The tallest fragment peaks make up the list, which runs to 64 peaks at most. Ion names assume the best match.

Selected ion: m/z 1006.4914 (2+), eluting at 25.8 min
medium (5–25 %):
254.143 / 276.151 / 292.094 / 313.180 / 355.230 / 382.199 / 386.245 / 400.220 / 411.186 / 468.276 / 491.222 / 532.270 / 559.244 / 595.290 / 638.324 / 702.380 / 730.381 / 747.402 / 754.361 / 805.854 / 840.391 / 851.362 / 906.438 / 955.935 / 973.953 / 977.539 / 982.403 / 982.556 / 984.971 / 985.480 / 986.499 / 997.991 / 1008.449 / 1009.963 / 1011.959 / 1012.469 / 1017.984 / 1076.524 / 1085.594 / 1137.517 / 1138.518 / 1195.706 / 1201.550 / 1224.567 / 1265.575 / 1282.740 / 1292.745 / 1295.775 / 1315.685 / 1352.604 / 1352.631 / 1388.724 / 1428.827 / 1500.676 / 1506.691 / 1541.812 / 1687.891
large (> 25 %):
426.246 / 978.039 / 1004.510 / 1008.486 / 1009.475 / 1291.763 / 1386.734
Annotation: 1008.49 [y10]; 426.25 [y4]; 1004.51 [b9]; 638.32 [y6]; 1352.60 [y13]; 1265.58 [y12]; 1138.52 [y11+i]; 1137.52 [y11]; 997.99 [prec-NH3^2]; 986.50 [b9-H2O]; 400.22 [internal-SALQ]; 730.38 [b7-NH3]; 840.39 [y8]; 747.40 [b7]; 805.85 [y15-NH3^2]; 906.44 [y17^2]; 491.22 [internal-QFSQ]
Proposed peptide: ISALQFSQEPASDPDPGPR (highly likely)
PTMs: none
Chemical formula: C87H134N24O31
Bonds covered: 8 of 18
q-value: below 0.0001

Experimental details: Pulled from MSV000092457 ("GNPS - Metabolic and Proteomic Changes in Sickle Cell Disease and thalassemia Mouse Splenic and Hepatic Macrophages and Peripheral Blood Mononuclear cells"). Sample source (organism): Mus musculus. Experimental condition: material: spleen macrophages; health: beta-thalassemia; genotype: Hbbth3/+ (heterozygous beta1/beta2 globin deletion). Digestion of the proteins employed trypsin. Measurements were performed with timsTOF Pro 2 as the instrument.